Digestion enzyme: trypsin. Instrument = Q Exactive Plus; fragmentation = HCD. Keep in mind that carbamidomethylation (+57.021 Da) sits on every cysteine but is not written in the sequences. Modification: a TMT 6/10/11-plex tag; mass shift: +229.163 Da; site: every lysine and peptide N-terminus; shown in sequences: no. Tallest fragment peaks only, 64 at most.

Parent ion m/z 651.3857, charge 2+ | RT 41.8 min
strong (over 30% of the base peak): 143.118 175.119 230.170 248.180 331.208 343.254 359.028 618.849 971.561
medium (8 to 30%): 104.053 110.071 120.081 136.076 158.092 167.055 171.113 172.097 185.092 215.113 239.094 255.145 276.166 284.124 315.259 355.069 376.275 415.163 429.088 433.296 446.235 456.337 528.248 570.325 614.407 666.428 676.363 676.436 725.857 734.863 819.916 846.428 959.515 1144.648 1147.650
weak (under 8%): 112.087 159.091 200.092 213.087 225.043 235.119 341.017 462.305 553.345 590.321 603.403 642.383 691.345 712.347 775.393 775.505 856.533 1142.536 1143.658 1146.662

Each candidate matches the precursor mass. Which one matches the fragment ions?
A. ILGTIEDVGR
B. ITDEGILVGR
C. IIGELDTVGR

A, ILGTIEDVGR. The b and y ion matches total 10 for A, 6 for B and 7 for C.

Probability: 99%
Peak assignments: 112.087 is R-NH3 immonium, 158.092 is y1-NH3, 175.119 is y1, 215.113 is y2-NH3, 230.170 is cleaved tag, 315.259 is a1, 331.208 is y3, 343.254 is b1, 446.235 is y4, 456.337 is b2, 614.407 is b4, 642.383 is parent-H2O 2+, 846.428 is y8, 856.533 is b6, 959.515 is y9, 971.561 is b7